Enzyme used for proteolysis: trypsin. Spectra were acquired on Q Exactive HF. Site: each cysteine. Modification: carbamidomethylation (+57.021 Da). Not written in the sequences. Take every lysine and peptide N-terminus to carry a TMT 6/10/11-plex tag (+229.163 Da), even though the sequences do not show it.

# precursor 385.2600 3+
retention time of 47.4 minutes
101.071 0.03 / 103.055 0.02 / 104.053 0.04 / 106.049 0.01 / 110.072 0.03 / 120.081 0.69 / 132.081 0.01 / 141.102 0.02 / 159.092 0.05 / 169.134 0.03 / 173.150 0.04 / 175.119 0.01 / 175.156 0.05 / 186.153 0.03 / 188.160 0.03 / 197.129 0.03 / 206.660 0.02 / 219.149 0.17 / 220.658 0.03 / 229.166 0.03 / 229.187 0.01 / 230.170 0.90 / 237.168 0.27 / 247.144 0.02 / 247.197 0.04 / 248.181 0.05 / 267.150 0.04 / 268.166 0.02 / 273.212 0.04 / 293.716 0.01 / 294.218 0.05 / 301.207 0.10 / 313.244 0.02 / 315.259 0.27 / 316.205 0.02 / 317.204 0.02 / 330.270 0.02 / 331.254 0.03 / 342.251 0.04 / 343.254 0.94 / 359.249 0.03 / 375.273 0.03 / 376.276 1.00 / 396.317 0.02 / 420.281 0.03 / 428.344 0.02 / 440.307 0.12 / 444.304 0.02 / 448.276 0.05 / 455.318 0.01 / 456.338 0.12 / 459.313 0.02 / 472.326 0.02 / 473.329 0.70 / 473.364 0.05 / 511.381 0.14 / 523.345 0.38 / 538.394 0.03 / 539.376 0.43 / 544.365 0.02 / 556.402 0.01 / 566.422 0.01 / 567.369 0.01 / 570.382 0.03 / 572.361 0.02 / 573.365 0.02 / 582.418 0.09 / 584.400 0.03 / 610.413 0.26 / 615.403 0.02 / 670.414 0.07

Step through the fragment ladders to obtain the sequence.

With m/z 385.2600 and charge 3+, the precursor has a neutral mass of 1152.758 Da.

y ions: C-terminus first, starting mass water plus a proton (19.018):
y1 376.276: +357.258 = K(+229.16)
y2 473.329: +97.053 = P
y3 544.365: +71.036 = A
y4 615.403: +71.038 = A
Step from the last y ion to MH+: 538.36 = a gap of unknown composition

b ladder, starting at 1.007 for a proton, read from the N-terminus:
b1 343.254: +342.247 = L/I with the terminal +229.16
b2 440.307: +97.053 = P
b3 539.376: +99.069 = V
b4 610.413: +71.037 = A
Beyond the last b ion, up to the whole peptide (MH+, less water): 525.34 = a gap of unknown composition

matched_peptide = LPVAAPK; calculated_mass = 1152.764 Da. Telling L from I takes more than these masses.

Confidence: 90%
Peak labels: 169.134 internal PV-CO | 197.129 internal PV | 230.170 intact tag | 237.168 y2++ | 268.166 internal PVA | 315.259 a1+ | 343.254 b1+ | 359.249 y1-NH3+ | 376.276 y1+ | 440.307 b2+ | 455.318 y2-H2O+ | 473.329 y2+ | 511.381 a3+ | 539.376 b3+ | 544.365 y3+ | 582.418 a4+ | 610.413 b4+ | 615.403 y4+